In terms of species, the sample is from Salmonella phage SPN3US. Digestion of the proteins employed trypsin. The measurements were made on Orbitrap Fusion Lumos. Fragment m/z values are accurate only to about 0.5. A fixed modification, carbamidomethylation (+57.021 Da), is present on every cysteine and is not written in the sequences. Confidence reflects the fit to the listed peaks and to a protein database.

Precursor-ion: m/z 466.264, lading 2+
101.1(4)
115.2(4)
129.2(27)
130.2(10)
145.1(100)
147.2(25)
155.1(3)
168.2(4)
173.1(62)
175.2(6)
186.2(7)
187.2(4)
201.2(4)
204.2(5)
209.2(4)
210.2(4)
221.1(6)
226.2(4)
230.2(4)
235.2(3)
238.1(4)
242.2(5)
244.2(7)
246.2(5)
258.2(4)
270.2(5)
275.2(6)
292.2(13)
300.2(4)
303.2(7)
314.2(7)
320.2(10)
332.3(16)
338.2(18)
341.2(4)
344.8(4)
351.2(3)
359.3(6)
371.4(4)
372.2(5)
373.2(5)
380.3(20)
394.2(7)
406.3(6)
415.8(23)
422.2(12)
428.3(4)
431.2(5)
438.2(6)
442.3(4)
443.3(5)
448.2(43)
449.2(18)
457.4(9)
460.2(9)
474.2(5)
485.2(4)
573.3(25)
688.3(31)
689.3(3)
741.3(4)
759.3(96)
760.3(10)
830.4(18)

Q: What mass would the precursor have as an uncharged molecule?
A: 930.513 Da, from (m/z − 1.00728) × 2.

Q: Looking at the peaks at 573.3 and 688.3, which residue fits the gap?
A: The observed gap, 115.0, agrees with the residue mass of aspartate (D), 115.0.

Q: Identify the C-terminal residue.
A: Lysine, K.

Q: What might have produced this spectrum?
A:
- TAADLQGKK: 99%

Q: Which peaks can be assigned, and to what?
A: {"145.1": "a2", "147.2": "y1", "173.1": "b2", "244.2": "b3", "258.2": "y2-NH3", "275.2": "y2", "314.2": "y3-H2O", "332.3": "y3", "380.3": "y7++", "415.8": "y8++", "443.3": "y4-NH3", "457.4": "parent-H2O++", "460.2": "y4", "573.3": "y5", "688.3": "y6", "689.3": "y6 isotope", "741.3": "y7-H2O", "759.3": "y7", "760.3": "y7 isotope", "830.4": "y8"}

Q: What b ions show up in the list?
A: b2 and b3.